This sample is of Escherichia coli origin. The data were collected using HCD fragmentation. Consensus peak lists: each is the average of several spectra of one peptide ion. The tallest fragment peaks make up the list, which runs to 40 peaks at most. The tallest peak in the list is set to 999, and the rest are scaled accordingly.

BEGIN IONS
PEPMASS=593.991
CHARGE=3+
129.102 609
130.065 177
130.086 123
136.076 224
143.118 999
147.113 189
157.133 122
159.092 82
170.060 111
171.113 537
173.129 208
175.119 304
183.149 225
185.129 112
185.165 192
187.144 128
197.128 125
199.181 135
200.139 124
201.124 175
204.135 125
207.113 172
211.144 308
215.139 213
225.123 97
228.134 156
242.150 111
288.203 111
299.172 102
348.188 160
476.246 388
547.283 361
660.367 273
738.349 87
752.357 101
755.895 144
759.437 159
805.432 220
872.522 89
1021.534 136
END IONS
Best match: AVVN(deam)GEHSLLVLAGAGSGK
Assignment confidence: 0.99
Runners-up: none found
PTMs: deamidation on N4 | Molecular formula: C77H130N22O26 | Bonds covered: 10 of 18 | From protein: DNA helicase IV (helD, P15038) | Protein's organism: Escherichia coli
Explained peaks:
a2 143.118
y1-H2O 129.102
b2 171.113
y6 476.246
y7 547.283
y8 660.367
y17²⁺ 805.432
internal SL-CO 173.129
y1 147.113
internal SL 201.124
y4 348.188
y9 759.437
y16²⁺ 755.895
b10 1021.534
y2 204.135
y1-NH3 130.086
internal LA-CO 157.133
internal LA 185.129
internal LAG 242.150
y10 872.522